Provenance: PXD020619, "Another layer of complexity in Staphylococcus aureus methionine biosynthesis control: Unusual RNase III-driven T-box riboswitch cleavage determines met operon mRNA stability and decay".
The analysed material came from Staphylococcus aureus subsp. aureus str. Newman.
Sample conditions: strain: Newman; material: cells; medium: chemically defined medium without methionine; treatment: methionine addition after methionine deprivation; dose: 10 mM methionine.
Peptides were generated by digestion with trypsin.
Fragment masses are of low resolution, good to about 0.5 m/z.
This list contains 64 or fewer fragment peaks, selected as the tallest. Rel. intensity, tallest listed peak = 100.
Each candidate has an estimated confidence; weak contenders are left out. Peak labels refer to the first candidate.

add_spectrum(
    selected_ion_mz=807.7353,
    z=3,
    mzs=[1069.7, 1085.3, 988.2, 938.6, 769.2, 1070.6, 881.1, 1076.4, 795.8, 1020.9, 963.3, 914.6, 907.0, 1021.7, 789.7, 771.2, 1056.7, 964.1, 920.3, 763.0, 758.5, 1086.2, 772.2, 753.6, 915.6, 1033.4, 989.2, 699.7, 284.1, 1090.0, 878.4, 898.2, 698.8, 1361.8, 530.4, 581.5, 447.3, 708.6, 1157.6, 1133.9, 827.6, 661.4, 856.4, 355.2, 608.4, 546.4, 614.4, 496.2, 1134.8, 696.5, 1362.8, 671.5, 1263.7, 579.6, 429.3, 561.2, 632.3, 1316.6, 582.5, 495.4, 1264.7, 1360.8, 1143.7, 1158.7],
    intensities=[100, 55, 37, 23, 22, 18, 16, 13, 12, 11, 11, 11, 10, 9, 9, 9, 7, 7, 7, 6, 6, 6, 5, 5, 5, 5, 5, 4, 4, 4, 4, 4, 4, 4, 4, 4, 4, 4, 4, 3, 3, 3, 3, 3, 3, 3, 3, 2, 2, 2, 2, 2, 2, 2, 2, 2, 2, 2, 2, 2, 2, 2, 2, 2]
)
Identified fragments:
mz,ion
1069.7,y17++
988.2,y16++
938.6,y15++
881.1,y14++
1076.4,b17++
699.7,y11++
284.1,b2
878.4,y7
447.3,b3
661.4,b5
546.4,b4
429.3,b3-H2O
1316.6,b10
ID: FK(+8.01)YVDFTDYEQVEK(+8.01)EITDK(+8.01)
Probability correct: 99%
Mods: a heavy SILAC label on K2, a heavy SILAC label on K14 and a heavy SILAC label on K19
Theoretical neutral mass: 2420.1850 Da
Mass error: -0.4 ppm
Organism: Staphylococcus aureus